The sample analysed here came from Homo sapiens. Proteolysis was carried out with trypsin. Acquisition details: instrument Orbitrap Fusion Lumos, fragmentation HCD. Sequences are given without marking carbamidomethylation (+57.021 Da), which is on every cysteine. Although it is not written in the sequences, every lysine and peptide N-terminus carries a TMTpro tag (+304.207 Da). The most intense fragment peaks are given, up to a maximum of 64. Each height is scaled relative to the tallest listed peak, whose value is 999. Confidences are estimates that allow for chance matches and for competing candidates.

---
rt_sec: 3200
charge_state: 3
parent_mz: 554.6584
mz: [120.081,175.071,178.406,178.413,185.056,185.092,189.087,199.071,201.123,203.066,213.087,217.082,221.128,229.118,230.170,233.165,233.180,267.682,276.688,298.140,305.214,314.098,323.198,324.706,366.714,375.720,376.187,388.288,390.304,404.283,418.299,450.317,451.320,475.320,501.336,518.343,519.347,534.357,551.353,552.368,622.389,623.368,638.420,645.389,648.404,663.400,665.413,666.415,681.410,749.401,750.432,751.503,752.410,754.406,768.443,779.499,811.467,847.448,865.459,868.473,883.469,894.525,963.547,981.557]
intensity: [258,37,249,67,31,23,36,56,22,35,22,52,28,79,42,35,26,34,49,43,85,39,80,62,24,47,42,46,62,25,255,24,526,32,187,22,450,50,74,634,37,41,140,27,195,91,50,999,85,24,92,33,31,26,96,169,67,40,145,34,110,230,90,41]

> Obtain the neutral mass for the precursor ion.
1660.953 Da, calculated as (m/z − 1.00728) × 3.

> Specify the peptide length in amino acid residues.
9 amino acid residues.

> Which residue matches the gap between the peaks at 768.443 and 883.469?
The observed gap, 115.026, agrees with the residue mass of aspartate (D), 115.027.

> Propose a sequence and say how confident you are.
1. ITFIDSETK 99%

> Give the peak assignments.
120.08,immonium F
175.07,int DS-CO
185.06,int DS-H2O
189.09,int SE-CO
199.07,int SE-H2O
201.12,int ID-CO
203.07,int DS
217.08,int SE
229.12,int ID
267.68,y2-H2O++
276.69,y2++
305.21,intact tag
375.72,y4-H2O++
376.19,int FID
390.30,a1+
418.30,b1+
451.32,y1+
501.34,b2-H2O+
519.35,b2+
534.36,y2-H2O+
552.37,y2+
638.42,a3+
648.40,b3-H2O+
663.40,y3-H2O+
666.42,b3+
681.41,y3+
750.43,y4-H2O+
751.50,a4+
768.44,y4+
779.50,b4+
865.46,y5-H2O+
883.47,y5+
894.53,b5+
963.55,b6-H2O+
981.56,b6+

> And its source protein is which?
Serine/threonine-protein kinase 35 (STK35, Q8TDR2), residues 451 to 459.

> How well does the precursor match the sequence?
+0.1 ppm, based on a calculated m/z of 554.6584.

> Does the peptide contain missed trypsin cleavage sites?
Zero missed sites.

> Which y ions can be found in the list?
y1, y2, y3, y4 and y5.